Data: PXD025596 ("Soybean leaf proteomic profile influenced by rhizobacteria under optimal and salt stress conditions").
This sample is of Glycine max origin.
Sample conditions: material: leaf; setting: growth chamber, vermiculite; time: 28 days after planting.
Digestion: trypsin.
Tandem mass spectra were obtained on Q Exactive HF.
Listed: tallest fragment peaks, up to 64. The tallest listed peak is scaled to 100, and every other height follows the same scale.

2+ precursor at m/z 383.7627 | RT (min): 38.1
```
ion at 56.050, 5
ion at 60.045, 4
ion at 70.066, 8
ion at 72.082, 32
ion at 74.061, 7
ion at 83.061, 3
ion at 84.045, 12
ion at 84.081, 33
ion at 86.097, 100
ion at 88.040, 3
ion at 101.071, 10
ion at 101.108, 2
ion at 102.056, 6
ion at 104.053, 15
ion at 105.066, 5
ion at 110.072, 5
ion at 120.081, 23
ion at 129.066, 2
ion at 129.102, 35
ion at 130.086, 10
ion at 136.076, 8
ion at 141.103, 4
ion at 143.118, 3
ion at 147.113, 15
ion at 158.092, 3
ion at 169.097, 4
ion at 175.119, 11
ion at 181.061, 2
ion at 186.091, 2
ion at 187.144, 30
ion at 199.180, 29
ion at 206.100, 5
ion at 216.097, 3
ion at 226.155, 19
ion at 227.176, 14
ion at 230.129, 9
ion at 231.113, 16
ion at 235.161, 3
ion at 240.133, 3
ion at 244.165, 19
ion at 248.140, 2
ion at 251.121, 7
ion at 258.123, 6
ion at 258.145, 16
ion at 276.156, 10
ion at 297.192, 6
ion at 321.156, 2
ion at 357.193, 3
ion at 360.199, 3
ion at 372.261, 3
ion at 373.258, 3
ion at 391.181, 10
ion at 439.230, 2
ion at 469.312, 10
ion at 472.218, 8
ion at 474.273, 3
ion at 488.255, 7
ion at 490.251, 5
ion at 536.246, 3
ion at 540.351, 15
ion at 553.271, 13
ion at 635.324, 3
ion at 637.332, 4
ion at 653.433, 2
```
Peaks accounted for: 147.113 (y1 +K) | 244.165 (y2 +P) | 372.261 (y3 +K) | 469.312 (y4 +P) | 235.161 (y4 2+) | 540.351 (y5 +A) | 653.433 (y6 +L) | 227.176 (b2 +LL) | 129.102 (y1-H2O) | 130.086 (y1-NH3) | 226.155 (y2-H2O) | 199.180 (a2) | 297.192 (internal-APK) | 70.066 (imm P) | 84.081 (imm K-NH3) | 86.097 (imm L/I) | 101.108 (imm K)
Top hit: LLAPKPK
How sure: 0.99
Precursor mass error: -0.5 ppm | Matched intensity: 48% | Cleavages seen: 6 of 6 | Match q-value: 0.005 | Stretches of unproven order: none